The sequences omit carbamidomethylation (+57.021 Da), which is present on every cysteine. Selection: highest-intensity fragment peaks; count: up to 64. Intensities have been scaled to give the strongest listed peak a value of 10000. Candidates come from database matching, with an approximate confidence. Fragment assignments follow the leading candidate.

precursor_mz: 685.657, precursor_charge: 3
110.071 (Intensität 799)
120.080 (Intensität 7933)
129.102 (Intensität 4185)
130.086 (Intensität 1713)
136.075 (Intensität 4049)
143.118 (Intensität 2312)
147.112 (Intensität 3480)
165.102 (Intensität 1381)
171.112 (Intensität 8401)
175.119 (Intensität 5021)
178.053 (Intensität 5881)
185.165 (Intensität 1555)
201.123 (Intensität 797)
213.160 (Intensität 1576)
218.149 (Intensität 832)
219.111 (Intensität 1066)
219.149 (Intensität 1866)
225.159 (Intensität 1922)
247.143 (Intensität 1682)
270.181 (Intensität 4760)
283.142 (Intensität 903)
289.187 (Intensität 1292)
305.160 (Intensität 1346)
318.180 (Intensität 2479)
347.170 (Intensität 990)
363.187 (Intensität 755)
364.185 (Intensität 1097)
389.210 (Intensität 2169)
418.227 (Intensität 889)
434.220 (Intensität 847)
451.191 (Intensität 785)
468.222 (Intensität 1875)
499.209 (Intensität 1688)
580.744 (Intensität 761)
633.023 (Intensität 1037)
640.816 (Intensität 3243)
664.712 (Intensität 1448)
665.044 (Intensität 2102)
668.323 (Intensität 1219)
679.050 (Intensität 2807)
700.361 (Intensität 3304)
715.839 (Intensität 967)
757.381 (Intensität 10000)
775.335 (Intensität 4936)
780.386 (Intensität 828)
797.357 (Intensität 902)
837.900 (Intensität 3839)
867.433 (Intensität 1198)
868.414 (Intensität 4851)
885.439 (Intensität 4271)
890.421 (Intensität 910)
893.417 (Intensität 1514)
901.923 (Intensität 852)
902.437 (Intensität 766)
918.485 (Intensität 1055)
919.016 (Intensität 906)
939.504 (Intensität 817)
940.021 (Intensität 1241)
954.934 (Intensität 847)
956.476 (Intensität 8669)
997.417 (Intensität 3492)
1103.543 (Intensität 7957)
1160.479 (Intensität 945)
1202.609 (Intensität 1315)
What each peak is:
y1-18: 129.102
y1-17: 130.086
Imm-Y: 136.075
y1: 147.112
y3: 363.187
y7^2: 434.220
y10^2: 640.816
b11^2: 715.839
b6: 775.335
b12^2: 797.357
b13-18^2: 837.900
y7: 867.433
y14^2: 868.414
b14^2: 890.421
b15^2: 954.934
Matches:
1. YRQPDDPCRLEYVSEK (0.99)
PTMs: only the fixed ones
Elemental formula: C88H135N25O30S
Explained intensity: 23%
Cleavages seen: 8 of 15
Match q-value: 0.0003
Precursor neutral mass: 2053.949 Da

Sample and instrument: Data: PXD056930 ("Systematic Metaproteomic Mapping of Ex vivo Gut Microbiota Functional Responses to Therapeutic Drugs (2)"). Recorded for this sample: organism: human gut metagenome; material: feces (ex vivo cultured gut microbiota). The digesting enzyme was trypsin. The spectra come from Orbitrap Exploris 480, and fragmentation was by HCD.